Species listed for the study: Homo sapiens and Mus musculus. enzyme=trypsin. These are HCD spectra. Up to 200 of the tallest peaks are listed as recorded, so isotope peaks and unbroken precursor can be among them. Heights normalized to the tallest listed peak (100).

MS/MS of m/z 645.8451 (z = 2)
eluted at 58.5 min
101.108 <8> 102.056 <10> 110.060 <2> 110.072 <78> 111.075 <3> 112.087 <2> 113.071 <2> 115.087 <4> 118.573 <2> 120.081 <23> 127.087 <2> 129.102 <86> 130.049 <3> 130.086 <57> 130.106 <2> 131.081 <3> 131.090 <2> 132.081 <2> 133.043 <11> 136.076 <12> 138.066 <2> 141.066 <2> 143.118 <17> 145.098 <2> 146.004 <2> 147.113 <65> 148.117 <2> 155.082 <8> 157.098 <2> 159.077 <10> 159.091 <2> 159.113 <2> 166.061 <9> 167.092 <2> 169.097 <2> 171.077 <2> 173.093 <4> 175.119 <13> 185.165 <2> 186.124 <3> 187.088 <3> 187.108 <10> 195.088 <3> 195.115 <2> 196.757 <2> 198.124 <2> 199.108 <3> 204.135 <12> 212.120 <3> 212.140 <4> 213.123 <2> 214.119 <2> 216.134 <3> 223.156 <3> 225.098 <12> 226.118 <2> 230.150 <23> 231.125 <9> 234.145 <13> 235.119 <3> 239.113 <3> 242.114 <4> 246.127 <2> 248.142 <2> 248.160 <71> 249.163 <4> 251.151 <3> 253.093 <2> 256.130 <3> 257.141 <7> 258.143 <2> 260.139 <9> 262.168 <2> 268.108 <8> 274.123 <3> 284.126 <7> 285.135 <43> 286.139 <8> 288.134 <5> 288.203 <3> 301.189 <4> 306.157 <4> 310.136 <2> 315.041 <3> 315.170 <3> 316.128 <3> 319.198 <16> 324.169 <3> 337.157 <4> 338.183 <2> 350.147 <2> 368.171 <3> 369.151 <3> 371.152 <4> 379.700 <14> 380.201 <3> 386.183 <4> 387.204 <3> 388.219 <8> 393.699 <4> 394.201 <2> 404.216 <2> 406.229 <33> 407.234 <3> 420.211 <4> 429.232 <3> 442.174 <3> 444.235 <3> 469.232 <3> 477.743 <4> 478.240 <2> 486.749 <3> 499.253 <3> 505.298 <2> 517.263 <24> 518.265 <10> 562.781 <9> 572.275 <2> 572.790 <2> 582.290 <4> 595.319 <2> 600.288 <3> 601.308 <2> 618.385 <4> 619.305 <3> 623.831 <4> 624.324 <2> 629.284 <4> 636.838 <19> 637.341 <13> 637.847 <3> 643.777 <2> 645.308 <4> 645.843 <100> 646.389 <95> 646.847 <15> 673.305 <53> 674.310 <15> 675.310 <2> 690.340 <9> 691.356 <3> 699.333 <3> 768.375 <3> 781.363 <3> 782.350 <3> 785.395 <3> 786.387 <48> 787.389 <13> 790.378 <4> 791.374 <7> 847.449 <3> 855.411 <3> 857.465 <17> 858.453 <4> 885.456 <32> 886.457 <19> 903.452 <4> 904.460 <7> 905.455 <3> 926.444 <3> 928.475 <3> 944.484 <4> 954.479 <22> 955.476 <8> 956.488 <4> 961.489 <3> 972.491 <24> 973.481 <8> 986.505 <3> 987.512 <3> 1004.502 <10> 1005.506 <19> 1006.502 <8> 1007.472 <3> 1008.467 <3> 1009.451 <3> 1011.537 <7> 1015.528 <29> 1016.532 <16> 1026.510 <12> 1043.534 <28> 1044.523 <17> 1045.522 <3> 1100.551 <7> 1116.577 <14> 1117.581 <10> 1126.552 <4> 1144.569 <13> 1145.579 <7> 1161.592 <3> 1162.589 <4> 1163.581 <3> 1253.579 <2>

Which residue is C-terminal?
Lysine, symbol K.

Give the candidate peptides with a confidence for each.
#1 TWRNDLVSATK: very strong

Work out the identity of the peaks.
101.108 immonium K, 112.087 immonium R-NH3, 129.102 y1-H2O, 130.086 y1-NH3, 130.106 y1-H2O 13C, 131.081 int(SA-CO), 131.090 y1-NH3 13C, 141.066 int(SA-H2O), 145.098 int(AT-CO), 147.113 y1, 148.117 y1 13C, 155.082 int(AT-H2O), 159.077 int(SA), 159.091 immonium W, 159.113 int(VS-CO), 169.097 int(VS-H2O), 173.093 int(AT), 187.108 int(VS), 230.150 y2-H2O, 248.160 y2, 249.163 y2 13C, 258.143 int(VSA), 260.139 a2, 288.134 b2, 301.189 y3-H2O, 319.198 y3, 337.157 b5++, 388.219 y4-H2O, 393.699 b6++, 394.201 b6++ 13C, 406.229 y4, 407.234 y4 13C, 444.235 b3, 477.743 b8-H2O++, 486.749 b8++, 505.298 y5, 572.790 b10++, 595.319 y10++, 618.385 y6, 636.838 p-H2O++, 637.341 p-H2O++ 13C, 637.847 p-H2O++ 13C2, 645.308 a5, 645.843 p++, 673.305 b5, 674.310 b5 13C, 675.310 b5 13C2, 768.375 b6-H2O, 786.387 b6, 787.389 b6 13C, 847.449 y8, 857.465 a7, 885.456 b7, 886.457 b7 13C, 954.479 b8-H2O, 955.476 b8-H2O 13C, 956.488 b8-H2O 13C2, 972.491 b8, 1015.528 a9, 1016.532 a9 13C, 1043.534 b9, 1116.577 a10, 1117.581 a10 13C, 1144.569 b10, 1145.579 b10 13C

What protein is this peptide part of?
Inter-alpha-trypsin inhibitor heavy chain H2 (Itih2, Q61703, Mus musculus), residues 357 to 367.

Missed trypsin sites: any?
1: after R3.

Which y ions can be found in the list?
y1, y2, y3, y4, y5, y6, y8 and y10.

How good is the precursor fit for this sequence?
The calculated value is m/z 645.8437, and the resulting error is +2.2 ppm.